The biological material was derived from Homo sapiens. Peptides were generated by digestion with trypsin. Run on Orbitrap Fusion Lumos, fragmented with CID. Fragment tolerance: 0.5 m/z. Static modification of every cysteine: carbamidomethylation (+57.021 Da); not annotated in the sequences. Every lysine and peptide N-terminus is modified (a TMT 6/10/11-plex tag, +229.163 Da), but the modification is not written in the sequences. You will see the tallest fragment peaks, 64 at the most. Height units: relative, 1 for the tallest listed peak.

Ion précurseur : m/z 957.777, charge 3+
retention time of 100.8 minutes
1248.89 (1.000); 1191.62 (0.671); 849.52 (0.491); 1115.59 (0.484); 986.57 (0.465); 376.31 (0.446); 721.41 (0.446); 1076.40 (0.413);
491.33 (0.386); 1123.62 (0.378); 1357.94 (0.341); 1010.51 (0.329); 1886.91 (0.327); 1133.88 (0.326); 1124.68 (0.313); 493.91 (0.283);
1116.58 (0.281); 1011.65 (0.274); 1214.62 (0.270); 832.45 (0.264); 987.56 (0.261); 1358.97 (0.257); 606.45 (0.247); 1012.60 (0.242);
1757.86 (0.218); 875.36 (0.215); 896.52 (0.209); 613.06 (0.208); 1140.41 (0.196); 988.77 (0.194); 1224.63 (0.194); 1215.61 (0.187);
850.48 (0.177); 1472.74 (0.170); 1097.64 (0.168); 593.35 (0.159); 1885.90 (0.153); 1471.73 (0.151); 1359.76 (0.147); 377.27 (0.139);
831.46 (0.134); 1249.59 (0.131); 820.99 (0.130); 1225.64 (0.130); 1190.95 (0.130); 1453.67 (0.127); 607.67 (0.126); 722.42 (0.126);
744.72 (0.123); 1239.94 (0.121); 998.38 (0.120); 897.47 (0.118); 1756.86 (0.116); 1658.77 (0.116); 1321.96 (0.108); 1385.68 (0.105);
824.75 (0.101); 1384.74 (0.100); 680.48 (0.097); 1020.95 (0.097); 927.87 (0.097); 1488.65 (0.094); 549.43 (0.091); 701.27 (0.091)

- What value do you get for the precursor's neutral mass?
  2870.309 Da, found by subtracting 1.00728 from the m/z and multiplying the difference by 3.

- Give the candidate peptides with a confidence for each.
  FSESSEGGITCSWVEHQDDDK, 99%

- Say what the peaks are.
  y_1 376.31
y_2 491.33
y_6^2 493.91
b_3 593.35
y_3 606.45
b_10^2 613.06
b_4 680.48
y_4 721.41
y_4 13C 722.42
y_10^2 744.72
y_11^2 824.75
y_5-H2O 831.46
y_5-NH3 or y_20^3 832.45
y_5 849.52
y_5 13C 850.48
y_12^2 875.36
b_6 896.52
b_6 13C 897.47
y_6 986.57
y_6 13C 987.56
b_8 1010.51
b_17^2 1076.40
y_7-H2O 1097.64
y_7 1115.59
y_7 13C 1116.58
b_9 1123.62
b_9 13C 1124.68
b_18^2 1133.88
y_18^2 1140.41
b_19^2 1190.95
y_8 1214.62
y_8 13C 1215.61
b_10 1224.63
b_10 13C 1225.64
b_20^2 1248.89
b_11 1384.74
b_11 13C 1385.68
b_12-H2O 1453.67
b_12 1471.73
b_12 13C 1472.74
b_14 1756.86
b_15 1885.90

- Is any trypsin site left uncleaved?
  The peptide contains none.

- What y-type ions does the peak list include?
  y1, y2, y3, y4, y5, y6, y7, y8, y10, y11, y12 and y18.

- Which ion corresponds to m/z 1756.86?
  The peak at m/z 1756.86 belongs to b_14, i.e. the first 14 residues (FSESSEGGITCSWV), charge 1+.